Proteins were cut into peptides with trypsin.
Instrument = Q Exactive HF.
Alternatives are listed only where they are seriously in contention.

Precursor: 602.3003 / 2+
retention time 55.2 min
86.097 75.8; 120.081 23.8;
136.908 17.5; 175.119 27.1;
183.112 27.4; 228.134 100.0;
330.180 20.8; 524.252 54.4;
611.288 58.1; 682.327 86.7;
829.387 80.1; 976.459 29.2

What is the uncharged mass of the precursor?
Neutral mass: 1202.586 Da; formula: (m/z − 1.00728) × 2.

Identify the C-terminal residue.
R, that is, arginine.

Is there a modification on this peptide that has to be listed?
Nope.

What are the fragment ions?
y1 at 175.12; y4 at 524.25; y5 at 611.29; y6 at 682.33; y7 at 829.39; y8 at 976.46; b2 at 228.13; imm. L/I at 86.10; imm. F at 120.08

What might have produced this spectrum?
{"LNFFASPHDR": "99%"}

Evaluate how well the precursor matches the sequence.
Error +2.3 ppm vs. calculated m/z 602.2989.

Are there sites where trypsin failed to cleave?
No, none.

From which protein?
FHA domain-containing protein (NMQ05_07060, A0ACD4B9E2, Microbacterium maritypicum), residues 147 to 156; number of other genes with the same peptide: 1.